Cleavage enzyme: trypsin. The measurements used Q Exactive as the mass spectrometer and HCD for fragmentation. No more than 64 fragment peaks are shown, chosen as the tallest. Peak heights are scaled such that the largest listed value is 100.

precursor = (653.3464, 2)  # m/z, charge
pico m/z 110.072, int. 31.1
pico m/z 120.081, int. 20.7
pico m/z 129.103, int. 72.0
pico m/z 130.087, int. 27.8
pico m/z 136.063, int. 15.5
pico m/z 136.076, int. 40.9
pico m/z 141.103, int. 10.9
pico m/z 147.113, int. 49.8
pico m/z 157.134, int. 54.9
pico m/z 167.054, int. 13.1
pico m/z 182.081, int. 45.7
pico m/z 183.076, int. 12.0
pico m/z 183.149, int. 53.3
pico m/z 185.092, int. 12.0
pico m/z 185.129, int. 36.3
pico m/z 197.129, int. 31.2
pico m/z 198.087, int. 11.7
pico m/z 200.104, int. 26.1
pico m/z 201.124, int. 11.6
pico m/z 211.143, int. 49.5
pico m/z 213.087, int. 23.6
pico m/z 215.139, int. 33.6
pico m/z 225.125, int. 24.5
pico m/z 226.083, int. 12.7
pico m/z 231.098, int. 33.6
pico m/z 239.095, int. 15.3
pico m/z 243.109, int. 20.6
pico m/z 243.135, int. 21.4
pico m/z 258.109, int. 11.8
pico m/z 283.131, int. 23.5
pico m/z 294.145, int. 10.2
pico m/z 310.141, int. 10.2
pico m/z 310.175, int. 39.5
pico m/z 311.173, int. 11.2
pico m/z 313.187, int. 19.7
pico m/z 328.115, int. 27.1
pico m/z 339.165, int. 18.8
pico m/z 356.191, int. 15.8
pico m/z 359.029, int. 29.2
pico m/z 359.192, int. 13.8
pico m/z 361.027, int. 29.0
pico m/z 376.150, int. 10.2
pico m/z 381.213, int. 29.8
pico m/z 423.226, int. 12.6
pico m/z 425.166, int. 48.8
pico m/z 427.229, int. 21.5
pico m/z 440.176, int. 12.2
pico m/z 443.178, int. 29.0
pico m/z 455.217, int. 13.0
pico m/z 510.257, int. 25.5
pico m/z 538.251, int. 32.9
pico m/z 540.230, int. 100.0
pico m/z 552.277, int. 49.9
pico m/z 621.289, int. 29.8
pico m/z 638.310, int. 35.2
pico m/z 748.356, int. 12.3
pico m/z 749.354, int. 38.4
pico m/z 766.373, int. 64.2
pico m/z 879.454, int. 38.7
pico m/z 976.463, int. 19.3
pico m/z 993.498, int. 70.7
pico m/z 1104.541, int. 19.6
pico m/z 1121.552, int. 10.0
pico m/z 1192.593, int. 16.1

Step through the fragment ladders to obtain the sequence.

The 2+ precursor at m/z 653.3464 corresponds to a neutral mass of 1304.678 Da.

y ions: C-terminus first, starting mass water plus a proton (19.018):
y1 147.113: +128.095 = K
y2 310.175: +163.062 = Y
y3 381.213: +71.038 = A
y4 510.257: +129.044 = E
y5 638.310: +128.053 = Q
y6 766.373: +128.063 = Q
y7 879.454: +113.081 = L/I
y8 993.498: +114.044 = N
y9 1121.552: +128.054 = Q
y10 1192.593: +71.041 = A
Going from the last y ion to the whole peptide (MH+): 113.09 = L/I

The b series is read from the N-terminus and starts from a proton (1.007):
b2 185.129: +184.122 = a gap, perhaps A + L/I
b3 313.187: +128.058 = Q
b4 427.229: +114.042 = N

Answer: the peptide is LAQNLQQEAYK, with calculated mass 1304.672 Da. Note that the steps do not separate L from I.

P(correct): 99%
Explained peaks: {"y_1-H2O+": 129.103, "y_1-NH3+": 130.087, "imm Y": 136.076, "y_1+": 147.113, "a_2+": 157.134, "b_2+": 185.129, "internal-AQ": 200.104, "internal-QN": 243.109, "internal-QE": 258.109, "y_2+": 310.175, "b_3+": 313.187, "internal-QNL": 356.191, "y_3+": 381.213, "b_4+": 427.229, "y_4+": 510.257, "y_9-H2O++": 552.277, "y_5-NH3+": 621.289, "y_5+": 638.310, "y_6-H2O+": 748.356, "y_6-NH3+": 749.354, "y_6+": 766.373, "y_7+": 879.454, "y_8-NH3+": 976.463, "y_8+": 993.498, "y_9-NH3+": 1104.541, "y_9+": 1121.552, "y_10+": 1192.593}